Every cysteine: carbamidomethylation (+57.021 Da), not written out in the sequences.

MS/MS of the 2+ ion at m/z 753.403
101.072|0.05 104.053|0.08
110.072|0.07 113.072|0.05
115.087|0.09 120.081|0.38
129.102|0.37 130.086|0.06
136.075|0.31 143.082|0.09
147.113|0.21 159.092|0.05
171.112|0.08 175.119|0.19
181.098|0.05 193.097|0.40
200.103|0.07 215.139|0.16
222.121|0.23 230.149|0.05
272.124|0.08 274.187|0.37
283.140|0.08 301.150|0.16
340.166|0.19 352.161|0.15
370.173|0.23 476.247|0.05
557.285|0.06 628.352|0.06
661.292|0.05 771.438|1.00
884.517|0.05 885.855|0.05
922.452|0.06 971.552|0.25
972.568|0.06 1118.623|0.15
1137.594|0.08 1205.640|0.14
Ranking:
1. (carb)-VGTSFSIPVVSDVR, confident
Calculated monoisotopic mass: 1504.7886 Da | Intensity explained: 52% | Bonds covered: 10 of 13 | Neutral mass: 1504.791 Da | Stretches of unproven order: P8-V10, S11-D12
Assigned peaks: 115.087: a1 | 120.081: imm. F | 143.082: b1 | 175.119: y1 | 200.103: b2 | 274.187: y2 | 283.140: b3-H2O | 301.150: b3 | 370.173: b4-H2O | 476.247: y4 | 771.438: y7 | 884.517: y8 | 971.552: y9 | 1118.623: y10 | 1205.640: y11

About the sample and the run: Origin (species): Homo sapiens. Experimental condition: material: liver tissue; method: LC-MS/MS, Q Exactive HF. Proteins were proteolysed with trypsin. Fragment ions were generated by HCD.